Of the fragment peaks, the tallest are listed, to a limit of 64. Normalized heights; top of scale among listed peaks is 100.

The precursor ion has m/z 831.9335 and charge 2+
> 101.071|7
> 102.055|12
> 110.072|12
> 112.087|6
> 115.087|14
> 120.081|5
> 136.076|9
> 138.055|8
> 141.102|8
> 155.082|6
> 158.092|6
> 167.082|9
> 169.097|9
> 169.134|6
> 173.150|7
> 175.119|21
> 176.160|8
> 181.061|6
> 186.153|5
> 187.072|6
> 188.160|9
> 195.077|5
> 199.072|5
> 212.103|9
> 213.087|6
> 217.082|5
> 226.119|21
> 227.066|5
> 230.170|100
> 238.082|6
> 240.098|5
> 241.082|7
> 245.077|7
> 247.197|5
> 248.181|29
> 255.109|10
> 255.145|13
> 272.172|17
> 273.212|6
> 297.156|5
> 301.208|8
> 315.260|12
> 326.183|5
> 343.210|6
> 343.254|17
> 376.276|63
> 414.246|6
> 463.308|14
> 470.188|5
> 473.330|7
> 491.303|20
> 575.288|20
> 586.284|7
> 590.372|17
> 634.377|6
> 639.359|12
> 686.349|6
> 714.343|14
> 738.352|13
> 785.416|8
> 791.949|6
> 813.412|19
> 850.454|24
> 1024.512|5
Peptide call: [+229.1629]-LY[+79.9663]QVPNPQAAPR
Estimated probability: 0.99
Chemical formula: C69[13C]4H117N19[15N]O22P
Theoretical neutral mass: 1661.8493 Da
Organism: Homo sapiens
Neutral mass: 1661.852 Da
Residues whose order the peaks leave open: P5-N6, P7-Q8
Peak assignments:
230.17: intact tag
850.45: y8
175.12: y1
813.41: b4
343.25: b1
272.17: y2
714.34: b3
255.15: y2-NH3
315.26: a1
639.36: y6
136.08: immonium Y
785.42: a4
101.07: immonium Q
586.28: b2
686.35: a3
414.25: y4
112.09: immonium R-NH3
158.09: y1-NH3
343.21: y3
297.16: int PQA
326.18: y3-NH3
1024.51: b6

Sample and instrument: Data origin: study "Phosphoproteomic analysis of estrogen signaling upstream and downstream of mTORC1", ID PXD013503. The sample material stems from Homo sapiens. Sample details: strain: MCF-7; material: cells; mixed conditions: estrogen; estrogen plus rapamycin. MS/MS acquired on Q Exactive.